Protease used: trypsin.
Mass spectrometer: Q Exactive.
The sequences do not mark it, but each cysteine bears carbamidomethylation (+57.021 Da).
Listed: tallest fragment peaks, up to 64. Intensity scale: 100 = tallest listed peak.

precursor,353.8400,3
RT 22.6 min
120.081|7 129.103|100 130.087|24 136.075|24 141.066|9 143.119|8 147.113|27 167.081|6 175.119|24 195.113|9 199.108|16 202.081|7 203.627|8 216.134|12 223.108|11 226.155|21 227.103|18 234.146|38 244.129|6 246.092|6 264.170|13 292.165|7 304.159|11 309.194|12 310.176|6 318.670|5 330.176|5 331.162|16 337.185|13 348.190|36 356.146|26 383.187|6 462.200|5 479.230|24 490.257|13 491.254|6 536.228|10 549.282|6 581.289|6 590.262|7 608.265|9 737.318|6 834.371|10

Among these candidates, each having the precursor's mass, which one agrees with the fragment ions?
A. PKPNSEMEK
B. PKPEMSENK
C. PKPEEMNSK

Selected: C, PKPEEMNSK. Matching b and y ions: 5 for A, 5 for B and 9 for C.

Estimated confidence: 99%
Peak labels:
- y1-H2O, 129.103
- y1-NH3, 130.087
- y1, 147.113
- y2-H2O, 216.134
- b2, 226.155
- y2, 234.146
- y3-H2O, 330.176
- y3-NH3, 331.162
- y3, 348.190
- int(PEE), 356.146
- y4-NH3, 462.200
- y4, 479.230
- b5, 581.289
- y5-H2O, 590.262
- y5, 608.265
- y6, 737.318
- y7, 834.371